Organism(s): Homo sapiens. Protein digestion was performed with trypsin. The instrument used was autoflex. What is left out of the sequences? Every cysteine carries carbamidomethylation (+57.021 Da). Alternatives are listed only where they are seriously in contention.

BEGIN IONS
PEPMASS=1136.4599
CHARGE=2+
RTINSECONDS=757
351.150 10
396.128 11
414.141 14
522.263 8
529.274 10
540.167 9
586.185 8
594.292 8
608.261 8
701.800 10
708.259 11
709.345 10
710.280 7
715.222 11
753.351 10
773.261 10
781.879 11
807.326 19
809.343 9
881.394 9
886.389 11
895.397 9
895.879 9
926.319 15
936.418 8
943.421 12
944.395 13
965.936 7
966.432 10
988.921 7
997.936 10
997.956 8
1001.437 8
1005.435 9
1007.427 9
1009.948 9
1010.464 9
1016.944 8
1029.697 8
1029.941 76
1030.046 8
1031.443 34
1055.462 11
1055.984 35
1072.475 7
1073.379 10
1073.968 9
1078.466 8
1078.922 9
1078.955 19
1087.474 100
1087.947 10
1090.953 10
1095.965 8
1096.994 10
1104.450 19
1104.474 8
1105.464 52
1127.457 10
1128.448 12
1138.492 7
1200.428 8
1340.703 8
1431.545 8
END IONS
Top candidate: M(+15.99)HEGDEGPGHHHKPGLGEGT(+79.97)P [high]
Modified residues: oxidation on M1 and phosphorylation on T20
Matched intensity: 39%
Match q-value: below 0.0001
Source protein: Protein S100-A9 (S100A9, P06702)
What each peak is:
mz,ion
540.167,y5
710.280,y7
807.326,y8
1072.475,y10
414.141,b3
586.185,b5
715.222,b6
926.319,b9
1200.428,b11
895.397,b17++
1078.922,b20++
709.345,y8-H3PO4
1055.462,y10-NH3
396.128,b3-H2O
886.389,b17-H2O++
1029.941,b20-H3PO4++
1087.474,prec-H3PO4++
1127.457,prec-H2O++